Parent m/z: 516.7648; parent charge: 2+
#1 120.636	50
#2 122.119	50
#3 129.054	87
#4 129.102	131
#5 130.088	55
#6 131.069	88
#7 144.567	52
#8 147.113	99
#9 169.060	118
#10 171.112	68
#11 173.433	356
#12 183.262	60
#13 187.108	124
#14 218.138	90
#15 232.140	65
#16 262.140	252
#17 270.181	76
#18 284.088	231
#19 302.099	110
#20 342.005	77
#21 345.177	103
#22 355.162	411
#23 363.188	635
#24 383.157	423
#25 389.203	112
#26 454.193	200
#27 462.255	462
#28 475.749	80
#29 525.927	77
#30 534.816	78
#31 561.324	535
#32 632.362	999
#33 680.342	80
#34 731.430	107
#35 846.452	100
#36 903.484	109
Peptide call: EGDVAVVTDK
Estimated probability: 99%
Also possible: n/a
Mods: none
Molecular formula: C43H73N11O18
Error: +1.5 ppm
Intensity explained: 71%
Bond coverage: 9 of 9
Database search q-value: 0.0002
Taxon: Mus musculus
Measured neutral mass: 1031.515 Da
Residues whose order the peaks leave open: none
Peak annotations: 129.102 y1-H2O; 130.088 y1-NH3; 147.113 y1; 169.060 b2-H2O; 171.112 int(VA); 262.140 y2; 270.181 int(VAV); 284.088 b3-H2O; 302.099 b3; 345.177 y3-H2O; 363.188 y3; 383.157 b4-H2O; 454.193 b5-H2O; 462.255 y4; 561.324 y5; 632.362 y6; 731.430 y7; 846.452 y8; 903.484 y9

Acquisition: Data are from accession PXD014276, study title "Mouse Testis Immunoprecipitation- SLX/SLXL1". The origin of the sample is Mus musculus. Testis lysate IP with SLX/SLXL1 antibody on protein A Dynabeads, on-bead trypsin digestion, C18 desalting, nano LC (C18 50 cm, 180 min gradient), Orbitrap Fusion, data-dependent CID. The sample: material: testis lysate; treatment: SLX/SLXL1 antibody immunoprecipitation. The digestion used trypsin. The experiment used HCD for fragmentation.